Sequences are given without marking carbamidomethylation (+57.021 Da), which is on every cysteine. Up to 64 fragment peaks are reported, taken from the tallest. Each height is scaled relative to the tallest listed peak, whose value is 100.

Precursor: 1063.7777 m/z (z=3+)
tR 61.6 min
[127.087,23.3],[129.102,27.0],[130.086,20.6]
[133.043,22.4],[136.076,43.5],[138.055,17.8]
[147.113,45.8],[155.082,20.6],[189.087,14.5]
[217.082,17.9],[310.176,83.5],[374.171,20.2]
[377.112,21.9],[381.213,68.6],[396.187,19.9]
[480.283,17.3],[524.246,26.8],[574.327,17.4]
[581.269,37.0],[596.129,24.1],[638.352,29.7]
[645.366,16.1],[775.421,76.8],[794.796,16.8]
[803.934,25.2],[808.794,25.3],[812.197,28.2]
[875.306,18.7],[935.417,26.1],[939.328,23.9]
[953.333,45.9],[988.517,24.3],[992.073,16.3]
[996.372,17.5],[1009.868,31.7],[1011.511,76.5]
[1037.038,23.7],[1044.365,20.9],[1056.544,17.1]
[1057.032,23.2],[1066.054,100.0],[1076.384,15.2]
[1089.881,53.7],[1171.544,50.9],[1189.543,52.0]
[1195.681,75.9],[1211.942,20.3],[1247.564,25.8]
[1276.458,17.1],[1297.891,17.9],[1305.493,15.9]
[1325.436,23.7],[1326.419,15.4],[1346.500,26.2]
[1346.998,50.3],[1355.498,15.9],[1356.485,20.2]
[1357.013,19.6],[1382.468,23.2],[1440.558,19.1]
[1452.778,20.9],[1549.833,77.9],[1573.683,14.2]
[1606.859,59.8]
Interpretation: SECCCDGGRGWGPHCEICPFEGTVAYK (confidence 90%)
Modifications: only the fixed ones
Chemical formula: C132H193N39O44S5
Calculated mass: 3188.2667 Da
Error: +14.0 ppm
Share of listed intensity explained: 54%
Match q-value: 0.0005
Taxon: Mus musculus
Measured neutral mass: 3188.311 Da
Order not fixed by the main ion series: S1-E2, C4-D6, G7-W11, P13-H14, C15-E16, P19-F20, G22-T23
Fragment matches:
[127.087,23.3] GP-CO internal,[129.102,27.0] y1-H2O+,[130.086,20.6] y1-NH3+
[133.043,22.4] Imm-C(cam),[136.076,43.5] Imm-Y,[138.055,17.8] none
[147.113,45.8] y1+,[155.082,20.6] GP internal,[189.087,14.5] a2+
[217.082,17.9] b2+,[310.176,83.5] y2+,[374.171,20.2] PFE internal
[377.112,21.9] b3+,[381.213,68.6] y3+,[396.187,19.9] none
[480.283,17.3] y4+,[524.246,26.8] none,[574.327,17.4] none
[581.269,37.0] none,[596.129,24.1] CCCD internal,[638.352,29.7] y6+
[645.366,16.1] none,[775.421,76.8] none,[794.796,16.8] none
[803.934,25.2] none,[808.794,25.3] b14++,[812.197,28.2] b6+
[875.306,18.7] none,[935.417,26.1] none,[939.328,23.9] none
[953.333,45.9] b16++,[988.517,24.3] none,[992.073,16.3] none
[996.372,17.5] none,[1009.868,31.7] b17++,[1011.511,76.5] y9+
[1037.038,23.7] none,[1044.365,20.9] none,[1056.544,17.1] none
[1057.032,23.2] none,[1066.054,100.0] none,[1076.384,15.2] none
[1089.881,53.7] b18++,[1171.544,50.9] y10+,[1189.543,52.0] y21++
[1195.681,75.9] none,[1211.942,20.3] b20++,[1247.564,25.8] none
[1276.458,17.1] b21++,[1297.891,17.9] none,[1305.493,15.9] none
[1325.436,23.7] b11+,[1326.419,15.4] none,[1346.500,26.2] b23-H2O++
[1346.998,50.3] b23-NH3++,[1355.498,15.9] b23++,[1356.485,20.2] none
[1357.013,19.6] none,[1382.468,23.2] b12+,[1440.558,19.1] b25++
[1452.778,20.9] none,[1549.833,77.9] none,[1573.683,14.2] y13+
[1606.859,59.8] none

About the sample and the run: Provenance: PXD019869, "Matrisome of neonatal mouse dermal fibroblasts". The sample was taken from Mus musculus. Conditions of this sample: material: extracellular matrix deposited by neonatal dermal fibroblasts; genotype: wild type; extract: decellularized matrix, urea solubilized, deglycosylated, Lys-C/trypsin digest. The protease used was trypsin. Spectra were acquired on LTQ Orbitrap Velos.